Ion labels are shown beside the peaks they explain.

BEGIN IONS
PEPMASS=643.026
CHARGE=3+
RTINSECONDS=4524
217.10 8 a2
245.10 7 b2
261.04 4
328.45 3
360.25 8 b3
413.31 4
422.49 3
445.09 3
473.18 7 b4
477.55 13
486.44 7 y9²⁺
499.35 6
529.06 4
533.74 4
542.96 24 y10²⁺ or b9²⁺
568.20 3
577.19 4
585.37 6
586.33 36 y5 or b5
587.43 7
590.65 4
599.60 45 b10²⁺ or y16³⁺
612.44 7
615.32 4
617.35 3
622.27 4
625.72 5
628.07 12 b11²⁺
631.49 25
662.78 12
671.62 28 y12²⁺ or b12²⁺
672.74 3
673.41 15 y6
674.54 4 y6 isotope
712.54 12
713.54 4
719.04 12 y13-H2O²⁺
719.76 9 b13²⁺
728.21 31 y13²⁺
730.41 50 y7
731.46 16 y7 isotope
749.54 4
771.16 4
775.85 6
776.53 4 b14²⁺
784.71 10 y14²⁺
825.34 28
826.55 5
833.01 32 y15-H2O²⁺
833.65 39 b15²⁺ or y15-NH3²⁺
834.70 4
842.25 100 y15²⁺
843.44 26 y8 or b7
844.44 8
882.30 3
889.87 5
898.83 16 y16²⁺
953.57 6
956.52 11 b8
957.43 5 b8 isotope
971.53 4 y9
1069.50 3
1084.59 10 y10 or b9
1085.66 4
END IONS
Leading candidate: MLDILKEIQLGSPLDNK (prob. 99%)
Mods: none
Elemental formula: C85H147N21O27S
Share of listed intensity explained: 72%
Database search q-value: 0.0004
Observed mass: 1926.056 Da
Residues whose order the peaks leave open: L5-I8, Q9-L10, S12-P13, D15-K17

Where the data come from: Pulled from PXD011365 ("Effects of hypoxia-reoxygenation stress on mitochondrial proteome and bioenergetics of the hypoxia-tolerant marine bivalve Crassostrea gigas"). The sample material stems from Magallana gigas. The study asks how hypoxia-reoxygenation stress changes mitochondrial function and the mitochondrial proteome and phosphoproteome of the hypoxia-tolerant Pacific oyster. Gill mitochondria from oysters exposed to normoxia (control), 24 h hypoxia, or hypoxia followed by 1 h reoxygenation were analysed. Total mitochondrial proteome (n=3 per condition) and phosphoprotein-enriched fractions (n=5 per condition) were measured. Recorded for this sample: material: gill mitochondria. Digest: trypsin. Fragmented using CID. Fragment m/z values are accurate only to about 0.5.